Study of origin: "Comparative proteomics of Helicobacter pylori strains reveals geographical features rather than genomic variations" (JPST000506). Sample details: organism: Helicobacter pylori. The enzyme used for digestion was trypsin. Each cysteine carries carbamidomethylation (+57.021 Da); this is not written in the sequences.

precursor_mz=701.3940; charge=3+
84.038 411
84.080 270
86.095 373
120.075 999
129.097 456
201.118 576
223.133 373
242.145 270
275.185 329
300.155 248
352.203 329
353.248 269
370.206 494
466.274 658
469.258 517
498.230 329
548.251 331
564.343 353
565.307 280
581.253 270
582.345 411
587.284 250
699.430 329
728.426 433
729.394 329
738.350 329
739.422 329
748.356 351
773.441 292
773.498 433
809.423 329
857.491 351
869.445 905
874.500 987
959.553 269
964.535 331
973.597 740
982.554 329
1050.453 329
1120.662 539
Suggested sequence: QIQLVGDDLFVTNASLLQK - 45%; else QIQLVGDDLFVTNASILQK - 45%
I/L variants: identical fragment masses.
Precursor neutral mass: 2101.160 Da
Fragment annotation (top candidate):
84.038 411 ?
84.080 270 imm. K-NH3
86.095 373 imm. L/I
120.075 999 ?
129.097 456 ?
201.118 576 ?
223.133 373 ?
242.145 270 b(2)
275.185 329 ?
300.155 248 ?
352.203 329 b(3)-H2O
353.248 269 ?
370.206 494 b(3)
466.274 658 b(4)-NH3
469.258 517 ?
498.230 329 ?
548.251 331 ?
564.343 353 b(5)-H2O
565.307 280 ?
581.253 270 ?
582.345 411 b(5)
587.284 250 ?
699.430 329 ?
728.426 433 ?
729.394 329 ?
738.350 329 ?
739.422 329 ?
748.356 351 ?
773.441 292 y(7)
773.498 433 ?
809.423 329 ?
857.491 351 y(8)-NH3
869.445 905 b(8)
874.500 987 y(8)
959.553 269 ?
964.535 331 b(9)-H2O
973.597 740 y(9)
982.554 329 b(9)
1050.453 329 ?
1120.662 539 y(10)